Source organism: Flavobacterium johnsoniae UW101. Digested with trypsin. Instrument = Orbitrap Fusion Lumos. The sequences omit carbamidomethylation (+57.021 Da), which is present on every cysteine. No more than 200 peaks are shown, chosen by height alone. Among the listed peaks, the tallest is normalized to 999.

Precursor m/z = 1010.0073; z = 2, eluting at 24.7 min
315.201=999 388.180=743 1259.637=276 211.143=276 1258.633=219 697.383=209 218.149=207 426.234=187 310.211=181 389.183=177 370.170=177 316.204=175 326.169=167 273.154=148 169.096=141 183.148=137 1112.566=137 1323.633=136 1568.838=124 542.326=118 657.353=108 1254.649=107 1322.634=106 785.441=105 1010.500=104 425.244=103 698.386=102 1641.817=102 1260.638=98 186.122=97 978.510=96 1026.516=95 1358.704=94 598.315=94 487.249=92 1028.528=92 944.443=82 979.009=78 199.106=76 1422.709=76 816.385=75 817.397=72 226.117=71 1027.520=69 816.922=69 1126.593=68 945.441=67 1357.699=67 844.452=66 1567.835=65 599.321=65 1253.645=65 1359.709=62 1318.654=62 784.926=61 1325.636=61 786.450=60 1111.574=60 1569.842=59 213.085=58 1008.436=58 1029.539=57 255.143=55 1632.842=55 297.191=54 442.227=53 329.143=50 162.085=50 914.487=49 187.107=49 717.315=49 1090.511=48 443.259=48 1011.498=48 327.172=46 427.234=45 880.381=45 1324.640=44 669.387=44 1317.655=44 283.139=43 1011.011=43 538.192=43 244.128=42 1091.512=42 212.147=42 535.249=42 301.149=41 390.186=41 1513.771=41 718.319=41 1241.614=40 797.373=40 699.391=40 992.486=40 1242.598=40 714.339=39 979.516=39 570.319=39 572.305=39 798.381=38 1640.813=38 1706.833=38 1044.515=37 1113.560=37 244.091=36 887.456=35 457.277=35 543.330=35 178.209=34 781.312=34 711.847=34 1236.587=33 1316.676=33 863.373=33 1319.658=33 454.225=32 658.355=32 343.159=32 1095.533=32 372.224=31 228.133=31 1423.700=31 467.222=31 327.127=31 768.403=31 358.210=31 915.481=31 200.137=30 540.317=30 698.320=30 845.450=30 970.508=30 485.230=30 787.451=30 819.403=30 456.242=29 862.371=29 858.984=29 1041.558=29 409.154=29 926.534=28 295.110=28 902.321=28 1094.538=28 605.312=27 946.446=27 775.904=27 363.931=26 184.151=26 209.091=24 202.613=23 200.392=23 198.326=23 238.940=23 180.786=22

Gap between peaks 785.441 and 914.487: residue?
A residue mass of 129.043, that of glutamate (E), matches the observed gap of 129.046.

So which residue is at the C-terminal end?
K, lysine.

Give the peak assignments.
218.149 -> y2; 315.201 -> y3; 443.259 -> y4; 542.326 -> y5; 657.353 -> y6; 785.441 -> y7; 914.487 -> y8; 1028.528 -> y9; 1322.634 -> y11; 273.154 -> b3; 388.180 -> b4; 485.230 -> b5; 598.315 -> b6; 697.383 -> b7; 844.452 -> b8; 200.137 -> y2-H2O; 297.191 -> y3-H2O; 426.234 -> y4-NH3; 1111.574 -> y10-CH4SO; 1258.633 -> y11-CH4SO; 1357.699 -> y12-CH4SO; 1567.835 -> y14-CH4SO; 255.143 -> b3-H2O; 370.170 -> b4-H2O; 467.222 -> b5-H2O; 1640.813 -> b15-CH4SO; 570.319 -> a6; 669.387 -> a7; 169.096 -> int(PA); 183.148 -> int(PL-CO); 186.122 -> int(GK); 211.143 -> int(PL); 213.085 -> int(DP); 226.117 -> int(QP); 228.133 -> int(VQ); 244.091 -> int(NE); 244.128 -> int(KD); 295.110 -> int(FM[+15.9949]); 301.149 -> int(GKD); 310.211 -> int(PLV); 326.169 -> int(DPL); 343.159 -> int(DVQ); 409.154 -> int(FM[+15.9949]N); 457.277 -> int(PLVF); 538.192 -> int(FM[+15.9949]NE); 184.151 -> int(PL-CO) M+1; 212.147 -> int(PL) M+1; 316.204 -> y3 M+1; 327.172 -> int(DPL) M+1; 389.183 -> b4 M+1; 390.186 -> b4 M+2; 427.234 -> y4-NH3 M+1; 543.330 -> y5 M+1; 599.321 -> b6 M+1; 658.355 -> y6 M+1; 698.386 -> b7 M+1; 699.391 -> b7 M+2; 786.450 -> y7 M+1; 787.451 -> y7 M+2; 845.450 -> b8 M+1; 1029.539 -> y9 M+1; 1259.637 -> y11-CH4SO M+1; 1260.638 -> y11-CH4SO M+2; 1323.633 -> y11 M+1; 1324.640 -> y11 M+2; 1325.636 -> y11 M+3; 1358.704 -> y12-CH4SO M+1; 1359.709 -> y12-CH4SO M+2

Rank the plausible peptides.
SGKDPLVFM[+15.9949]NEKDVQPAK (near certain, 99%)